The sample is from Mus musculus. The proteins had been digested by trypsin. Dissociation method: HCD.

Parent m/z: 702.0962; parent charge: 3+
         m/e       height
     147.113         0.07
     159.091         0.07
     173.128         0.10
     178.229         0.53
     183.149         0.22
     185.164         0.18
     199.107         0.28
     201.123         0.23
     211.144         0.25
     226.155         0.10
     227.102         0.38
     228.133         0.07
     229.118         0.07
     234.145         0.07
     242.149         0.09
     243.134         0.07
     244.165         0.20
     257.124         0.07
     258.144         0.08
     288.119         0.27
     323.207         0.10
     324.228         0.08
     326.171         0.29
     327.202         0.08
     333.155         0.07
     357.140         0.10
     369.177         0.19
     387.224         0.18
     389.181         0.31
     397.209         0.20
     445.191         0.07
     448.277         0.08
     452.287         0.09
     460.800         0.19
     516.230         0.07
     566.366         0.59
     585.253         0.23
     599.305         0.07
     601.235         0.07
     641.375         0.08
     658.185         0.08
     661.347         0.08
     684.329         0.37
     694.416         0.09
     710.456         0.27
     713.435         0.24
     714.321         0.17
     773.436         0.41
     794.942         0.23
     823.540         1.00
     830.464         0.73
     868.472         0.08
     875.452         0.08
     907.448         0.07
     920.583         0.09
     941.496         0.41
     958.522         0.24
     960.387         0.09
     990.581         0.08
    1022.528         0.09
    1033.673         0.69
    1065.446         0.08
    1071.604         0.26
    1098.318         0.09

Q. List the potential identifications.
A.
- KLNQLLLPLLQGPDITLSK - confident, 99%

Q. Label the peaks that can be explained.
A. 147.113: y1+, 234.145: y2+, 324.228: int. LLP, 326.171: int. PDI, 387.224: y7++, 448.277: y4+, 452.287: b8-NH3++, 460.800: b8++, 641.375: y12++, 710.456: b6+, 773.436: y7+, 823.540: b7+, 830.464: y8+, 941.496: y9-NH3+, 958.522: y9+, 1033.673: b9+, 1071.604: y10+